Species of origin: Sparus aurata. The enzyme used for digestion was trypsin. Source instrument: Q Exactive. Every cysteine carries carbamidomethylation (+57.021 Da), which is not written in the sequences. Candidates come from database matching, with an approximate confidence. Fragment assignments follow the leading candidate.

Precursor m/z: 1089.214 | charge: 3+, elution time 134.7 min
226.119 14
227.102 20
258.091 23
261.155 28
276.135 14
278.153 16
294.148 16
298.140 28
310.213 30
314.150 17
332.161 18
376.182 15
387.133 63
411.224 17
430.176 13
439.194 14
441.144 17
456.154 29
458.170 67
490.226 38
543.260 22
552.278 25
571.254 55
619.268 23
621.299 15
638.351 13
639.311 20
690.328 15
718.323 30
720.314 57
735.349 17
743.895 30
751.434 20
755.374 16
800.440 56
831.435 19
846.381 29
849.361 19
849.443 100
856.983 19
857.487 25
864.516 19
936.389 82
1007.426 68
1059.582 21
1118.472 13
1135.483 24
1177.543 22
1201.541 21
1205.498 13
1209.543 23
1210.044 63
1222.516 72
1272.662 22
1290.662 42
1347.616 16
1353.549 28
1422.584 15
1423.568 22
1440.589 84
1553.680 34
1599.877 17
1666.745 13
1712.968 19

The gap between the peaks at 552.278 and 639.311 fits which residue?
A difference of 87.033 is observed; it matches serine (S), residue mass 87.032.

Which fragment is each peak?
y2 +NK 261.155 | y3 +D 376.182 | y4 +N 490.226 | y5 +E 619.268 | y6 +T 720.314 | y7 +E 849.361 | y8 +S 936.389 | y9 +A 1007.426 | y10 +Q 1135.483 | y11 +S 1222.516 | y12 +M 1353.549 | y13 +S 1440.589 | y14 +I 1553.680 | y15 +L 1666.745 | b4 439.194 | b5 +L 552.278 | b6 +S 639.311 | b8 +PI 849.443 | b10 +PL 1059.582 | b13 +SGS 1290.662 | b15^2 +PV 743.895 | b16 +L 1599.877 | b16^2 800.440 | b17 +L 1712.968 | b17^2 856.983 | y11-NH3 1205.498 | y13-H2O 1422.584 | y13-NH3 1423.568 | b6-H2O 621.299 | b8-H2O 831.435 | b13-H2O 1272.662 | int. PVL 310.213 | int. ISM-H2O 314.150 | int. ISM 332.161 | b17^2+i 857.487

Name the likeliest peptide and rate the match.
ETAHLSPIPLSGSPVLLISMSQASETENDNK
Match probability: 99%

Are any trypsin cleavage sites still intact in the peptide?
No site was missed.

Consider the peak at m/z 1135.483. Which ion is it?
The peak at m/z 1135.483 is y10: the last 10 residues (QASETENDNK), charge 1+.

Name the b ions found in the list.
b4, b5, b6, b8, b10, b13, b15, b16 and b17.